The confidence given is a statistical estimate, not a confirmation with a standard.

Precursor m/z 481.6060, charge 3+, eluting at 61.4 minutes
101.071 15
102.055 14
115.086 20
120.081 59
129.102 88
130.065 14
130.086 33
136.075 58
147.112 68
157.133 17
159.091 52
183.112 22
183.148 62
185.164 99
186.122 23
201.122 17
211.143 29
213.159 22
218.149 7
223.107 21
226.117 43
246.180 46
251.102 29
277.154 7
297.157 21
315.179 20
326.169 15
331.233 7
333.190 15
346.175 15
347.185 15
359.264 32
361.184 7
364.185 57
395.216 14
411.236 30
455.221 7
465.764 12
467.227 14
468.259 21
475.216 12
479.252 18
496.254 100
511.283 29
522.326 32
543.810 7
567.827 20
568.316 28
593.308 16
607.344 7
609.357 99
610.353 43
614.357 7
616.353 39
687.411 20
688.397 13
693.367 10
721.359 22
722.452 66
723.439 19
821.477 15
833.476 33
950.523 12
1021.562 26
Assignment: GKFYPQLSYLVK - 0.99
Modified residues: none; Mass error: -0.5 ppm; Cleavages seen: 10 of 11; Measured neutral mass: 1441.796 Da; Residues whose order the peaks leave open: G1-K2
Fragment assignments:
101.071 15 Q immonium
102.055 14 unknown
115.086 20 unknown
120.081 59 F immonium
129.102 88 y1-H2O
130.065 14 unknown
130.086 33 y1-NH3
136.075 58 Y immonium
147.112 68 y1
157.133 17 unknown
159.091 52 unknown
183.112 22 int(LS-H2O)
183.148 62 unknown
185.164 99 int(LV-CO)
186.122 23 b2
201.122 17 int(LS)
211.143 29 unknown
213.159 22 int(LV)
218.149 7 unknown
223.107 21 int(SY-CO)
226.117 43 int(PQ)
246.180 46 y2
251.102 29 int(SY)
277.154 7 int(YL)
297.157 21 b5²⁺
315.179 20 b3-H2O
326.169 15 unknown
331.233 7 unknown
333.190 15 b3
346.175 15 int(LSY-H2O)
347.185 15 unknown
359.264 32 y3
361.184 7 b6²⁺
364.185 57 int(LSY)
395.216 14 unknown
411.236 30 unknown
455.221 7 unknown
465.764 12 y8-NH3²⁺
467.227 14 unknown
468.259 21 a4
475.216 12 unknown
479.252 18 unknown
496.254 100 b4
511.283 29 unknown
522.326 32 y4
543.810 7 unknown
567.827 20 unknown
568.316 28 unknown
593.308 16 b5
607.344 7 unknown
609.357 99 y5
610.353 43 unknown
614.357 7 unknown
616.353 39 unknown
687.411 20 unknown
688.397 13 unknown
693.367 10 a6
721.359 22 b6
722.452 66 unknown
723.439 19 unknown
821.477 15 unknown
833.476 33 y7-NH3
950.523 12 unknown
1021.562 26 unknown

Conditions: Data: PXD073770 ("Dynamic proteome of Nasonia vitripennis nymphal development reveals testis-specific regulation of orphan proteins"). Species sampled: Nasonia vitripennis. Digestion: trypsin. Tandem mass spectra were obtained on Q Exactive HF.